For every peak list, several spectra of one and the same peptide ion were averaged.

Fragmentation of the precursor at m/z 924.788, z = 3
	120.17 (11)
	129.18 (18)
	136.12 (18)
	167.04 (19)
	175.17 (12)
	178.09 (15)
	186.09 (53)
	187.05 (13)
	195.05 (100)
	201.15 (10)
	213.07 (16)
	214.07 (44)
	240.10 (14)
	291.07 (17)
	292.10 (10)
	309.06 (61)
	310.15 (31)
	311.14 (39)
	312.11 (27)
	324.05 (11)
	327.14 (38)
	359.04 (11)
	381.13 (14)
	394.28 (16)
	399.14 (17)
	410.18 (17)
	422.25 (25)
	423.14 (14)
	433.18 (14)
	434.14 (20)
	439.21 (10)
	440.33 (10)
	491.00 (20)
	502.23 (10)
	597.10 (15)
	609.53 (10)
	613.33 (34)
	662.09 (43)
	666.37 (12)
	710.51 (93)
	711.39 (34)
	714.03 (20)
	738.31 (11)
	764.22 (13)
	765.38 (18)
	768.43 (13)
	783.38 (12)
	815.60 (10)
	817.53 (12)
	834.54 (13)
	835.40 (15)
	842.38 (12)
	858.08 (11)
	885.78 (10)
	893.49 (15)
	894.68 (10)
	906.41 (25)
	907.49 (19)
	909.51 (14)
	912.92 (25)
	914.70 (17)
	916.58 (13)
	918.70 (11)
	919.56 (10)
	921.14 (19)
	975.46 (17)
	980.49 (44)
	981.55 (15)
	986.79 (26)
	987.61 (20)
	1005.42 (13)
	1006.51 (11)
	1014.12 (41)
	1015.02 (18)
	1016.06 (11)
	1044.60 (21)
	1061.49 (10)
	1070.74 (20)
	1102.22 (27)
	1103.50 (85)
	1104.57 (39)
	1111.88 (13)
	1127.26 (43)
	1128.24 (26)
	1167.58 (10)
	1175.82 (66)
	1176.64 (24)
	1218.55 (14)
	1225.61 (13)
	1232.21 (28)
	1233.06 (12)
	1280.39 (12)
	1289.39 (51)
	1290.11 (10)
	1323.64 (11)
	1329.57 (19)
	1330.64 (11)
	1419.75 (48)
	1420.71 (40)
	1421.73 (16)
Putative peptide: GHN(deam)IFDDGGFGEVHADPIKVERPHK, 99%
Chemical formula: C123H182N36O38 | Bonds covered: 13 of 24 | Order not shown by the fragments: G1-H2, D7-F10, G11-V13, H14-A15, P17-I18, E21-R22, P23-K25
Interpreted peaks:
imm(F): 120.17
a2: 167.04
b2: 195.05
y3: 381.13
y5: 666.37
y12^2: 714.03
y6: 765.38
b16^2: 835.40
y7: 893.49
y7 M+1: 894.68
y19^2: 1044.60
b10: 1061.49
y20^2: 1102.22
y9: 1103.50
y9 M+1: 1104.57
y21^2: 1175.82
y10: 1218.55
y22^2: 1232.21
y23^2 or y11: 1289.39

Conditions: Material from Zea mays was analysed. Which fragmentation method? HCD. Fragment masses are of low resolution, good to about 0.5 m/z.